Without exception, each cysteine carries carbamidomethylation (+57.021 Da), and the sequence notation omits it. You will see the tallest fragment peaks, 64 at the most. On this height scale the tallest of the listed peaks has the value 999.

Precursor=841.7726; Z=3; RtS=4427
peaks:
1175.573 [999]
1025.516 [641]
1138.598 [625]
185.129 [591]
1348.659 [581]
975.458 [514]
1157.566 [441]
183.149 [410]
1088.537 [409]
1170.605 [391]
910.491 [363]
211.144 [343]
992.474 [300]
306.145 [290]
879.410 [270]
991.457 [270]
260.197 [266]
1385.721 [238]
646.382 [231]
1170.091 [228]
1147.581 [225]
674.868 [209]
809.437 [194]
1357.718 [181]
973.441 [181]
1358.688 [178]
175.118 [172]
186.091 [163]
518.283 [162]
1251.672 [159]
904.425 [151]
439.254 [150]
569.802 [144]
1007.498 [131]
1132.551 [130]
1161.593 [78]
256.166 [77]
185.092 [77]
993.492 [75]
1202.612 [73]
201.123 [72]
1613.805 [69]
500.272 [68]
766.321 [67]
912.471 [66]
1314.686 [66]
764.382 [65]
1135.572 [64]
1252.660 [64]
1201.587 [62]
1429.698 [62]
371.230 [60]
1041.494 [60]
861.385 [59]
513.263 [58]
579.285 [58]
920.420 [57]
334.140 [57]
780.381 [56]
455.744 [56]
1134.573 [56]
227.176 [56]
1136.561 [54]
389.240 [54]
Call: AIASSMREELSPIIDTYKEEIK
P(correct): 0.99
PTMs: none; Precursor error: +0.9 ppm; Source protein: VWFD domain-containing protein (DPMN_105036, A0A9D4H8U5); Protein positions: 982-1003; Stretches of unproven order: A1-I2, S4-E9, I21-K22
Interpreted peaks: {"int. PI-28": 183.15, "int. SP": 185.09, "b2": 185.13, "int. LS": 201.12, "int. PI": 211.14, "int. II": 227.18, "b3": 256.17, "y2": 260.20, "y3-18": 371.23, "y3": 389.24, "int. PIID": 439.25, "y7^2+": 455.74, "y4-18": 500.27, "y8^2+": 513.26, "y4": 518.28, "y9^2+": 569.80, "b11-18^2+": 579.29, "y5": 646.38, "y11^2+": 674.87, "y6": 809.44, "y7": 910.49, "b9": 975.46, "y8-18": 1007.50, "y8": 1025.52, "b10": 1088.54, "b20^2+": 1132.55, "y19^2+": 1134.57, "y9": 1138.60, "a11": 1147.58, "b11-18": 1157.57, "y20-17^2+": 1161.59, "y20^2+": 1170.09, "b11": 1175.57, "y10": 1251.67, "a13": 1357.72, "b13": 1385.72, "b15": 1613.81}

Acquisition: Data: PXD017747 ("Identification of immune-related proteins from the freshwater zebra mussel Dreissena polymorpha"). Species sampled: Dreissena polymorpha. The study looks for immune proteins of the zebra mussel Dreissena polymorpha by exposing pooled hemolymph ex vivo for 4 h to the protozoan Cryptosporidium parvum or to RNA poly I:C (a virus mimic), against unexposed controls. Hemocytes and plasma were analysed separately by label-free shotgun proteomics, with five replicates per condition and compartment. Proteolytic enzyme: trypsin. MS instrument: Q Exactive HF.